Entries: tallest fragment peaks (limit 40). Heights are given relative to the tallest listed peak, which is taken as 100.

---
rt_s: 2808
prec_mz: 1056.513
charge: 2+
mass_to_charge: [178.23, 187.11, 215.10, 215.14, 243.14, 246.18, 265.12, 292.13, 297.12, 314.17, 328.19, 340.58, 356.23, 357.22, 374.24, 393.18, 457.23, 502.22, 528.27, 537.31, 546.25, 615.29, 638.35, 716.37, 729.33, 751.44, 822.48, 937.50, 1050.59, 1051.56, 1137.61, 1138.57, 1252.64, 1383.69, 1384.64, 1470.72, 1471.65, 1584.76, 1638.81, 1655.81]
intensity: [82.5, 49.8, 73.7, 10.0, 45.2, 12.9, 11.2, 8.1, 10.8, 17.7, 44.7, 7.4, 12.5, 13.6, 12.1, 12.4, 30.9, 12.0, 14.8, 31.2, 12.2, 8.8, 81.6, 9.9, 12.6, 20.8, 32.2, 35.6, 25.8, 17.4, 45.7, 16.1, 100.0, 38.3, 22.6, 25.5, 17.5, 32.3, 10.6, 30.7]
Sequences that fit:
1. DVLEANSMN[Deamidated]SIDAITYQVK, very strong, 99%
Elemental formula: C90H146N22O34S
Monoisotopic mass: 2111.0093 Da
Matched intensity: 77%
Observed mass: 2111.011 Da
Peak annotations: y2 246.18, y3 374.24, y4 537.31, y5 638.35, y6 751.44, y7 822.48, y8 937.50, y9 1050.59, y10 1137.61, y11 1252.64, y12 1383.69, y13 1470.72, y14 1584.76, y15 1655.81, b2 215.10, b3 328.19, b4 457.23, b5 528.27, b7 729.33, y3-NH3 357.22, a2 187.11, int LE 243.14, int TY 265.12, int YQ 292.13, int LEA 314.17, int TYQ 393.18

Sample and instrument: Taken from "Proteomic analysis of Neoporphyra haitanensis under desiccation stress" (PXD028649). The sample was taken from Pyropia haitanensis. Conditions of this sample: material: thalli; treatment: desiccation to 5% relative water content. The digest was prepared with trypsin. MS2 spectra: HCD, acquired on Orbitrap Fusion Lumos.